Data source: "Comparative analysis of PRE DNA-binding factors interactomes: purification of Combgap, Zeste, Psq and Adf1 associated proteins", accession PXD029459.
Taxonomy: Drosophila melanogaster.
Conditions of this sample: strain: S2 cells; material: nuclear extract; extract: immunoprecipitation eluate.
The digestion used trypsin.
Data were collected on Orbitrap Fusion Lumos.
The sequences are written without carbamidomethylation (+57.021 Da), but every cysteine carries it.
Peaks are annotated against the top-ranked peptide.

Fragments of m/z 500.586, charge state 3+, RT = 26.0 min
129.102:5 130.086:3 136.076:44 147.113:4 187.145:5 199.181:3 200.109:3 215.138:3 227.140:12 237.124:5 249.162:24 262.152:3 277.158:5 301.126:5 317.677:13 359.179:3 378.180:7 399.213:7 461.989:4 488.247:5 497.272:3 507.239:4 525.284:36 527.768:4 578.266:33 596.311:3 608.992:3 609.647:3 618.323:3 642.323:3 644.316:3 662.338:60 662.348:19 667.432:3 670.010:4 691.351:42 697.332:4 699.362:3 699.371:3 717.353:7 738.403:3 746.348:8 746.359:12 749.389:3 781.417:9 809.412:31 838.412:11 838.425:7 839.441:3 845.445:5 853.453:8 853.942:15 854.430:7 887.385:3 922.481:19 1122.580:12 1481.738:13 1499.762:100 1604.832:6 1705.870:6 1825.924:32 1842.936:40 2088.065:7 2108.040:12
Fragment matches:
- y1-H2O, 129.102
- y1-NH3, 130.086
- y1, 147.113
- y3, 378.180
- y8²⁺, 488.247
- b9²⁺, 497.272
- b5, 525.284
- y5, 578.266
- b6-H2O, 644.316
- b6, 662.338
- y6, 691.351
- a7, 781.417
- b7, 809.412
- y7, 838.412
- b8, 922.481
- b10, 1122.580
- parent, 1499.762
Sequences that fit:
1. RPGVDHFLAECAK, probability 99%
Modifications: only the fixed ones
Theoretical neutral mass: 1498.7351 Da
Share of listed intensity explained: 49%
Bond coverage: 7 of 12
From protein: Mitochondrial import inner membrane translocase subunit TIM50-C (ttm50, Q9W4V8)
Position in protein: 255-267
Measured neutral mass: 1498.736 Da